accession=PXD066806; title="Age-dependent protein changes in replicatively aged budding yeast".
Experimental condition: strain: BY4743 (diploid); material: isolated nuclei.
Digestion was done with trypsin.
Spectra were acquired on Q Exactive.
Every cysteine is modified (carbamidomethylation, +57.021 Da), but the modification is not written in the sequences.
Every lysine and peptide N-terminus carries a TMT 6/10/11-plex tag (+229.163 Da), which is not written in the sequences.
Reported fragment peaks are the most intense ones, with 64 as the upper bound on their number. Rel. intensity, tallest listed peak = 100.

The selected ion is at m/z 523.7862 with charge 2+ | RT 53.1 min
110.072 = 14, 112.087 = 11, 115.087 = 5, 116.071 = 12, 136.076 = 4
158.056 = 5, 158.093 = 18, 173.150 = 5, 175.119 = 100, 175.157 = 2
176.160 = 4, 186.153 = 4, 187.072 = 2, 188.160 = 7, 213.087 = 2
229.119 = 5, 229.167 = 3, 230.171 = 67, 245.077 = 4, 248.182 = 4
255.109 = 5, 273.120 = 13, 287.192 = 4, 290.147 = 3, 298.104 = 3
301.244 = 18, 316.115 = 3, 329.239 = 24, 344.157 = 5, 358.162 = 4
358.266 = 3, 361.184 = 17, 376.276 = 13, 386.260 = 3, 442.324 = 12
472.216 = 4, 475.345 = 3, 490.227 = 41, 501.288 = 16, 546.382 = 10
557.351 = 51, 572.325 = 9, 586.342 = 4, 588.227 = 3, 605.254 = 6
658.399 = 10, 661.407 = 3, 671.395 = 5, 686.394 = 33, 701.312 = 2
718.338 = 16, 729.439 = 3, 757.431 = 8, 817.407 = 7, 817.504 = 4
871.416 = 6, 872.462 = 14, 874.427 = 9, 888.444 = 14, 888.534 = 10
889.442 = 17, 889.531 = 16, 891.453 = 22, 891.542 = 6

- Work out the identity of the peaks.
  - y1 +R, 175.119
- y2 +D, 290.147
- y3 +A, 361.184
- y4 +E, 490.227
- y5 +D, 605.254
- y6 +L, 718.338
- b1 +V, 329.239
- b2 +L, 442.324
- b3 +D, 557.351
- b4 +E, 686.394
- b5 +A, 757.431
- b6 +D, 872.462
- y1-NH3, 158.093
- y2-NH3, 273.120
- y3-NH3, 344.157
- y4-H2O, 472.216
- y5-NH3, 588.227
- y6-NH3, 701.312
- a1, 301.244
- a4, 658.399
- a5, 729.439
- int AD, 187.072
- int LD, 229.119
- int DE, 245.077
- int DEA-H2O, 298.104
- int DEA, 316.115
- int LDE, 358.162
- imm(R-NH3), 112.087
- whole tag, 230.171

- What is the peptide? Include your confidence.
  VLDEADR (prob. 0.99)

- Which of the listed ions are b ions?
  b1, b2, b3, b4, b5 and b6.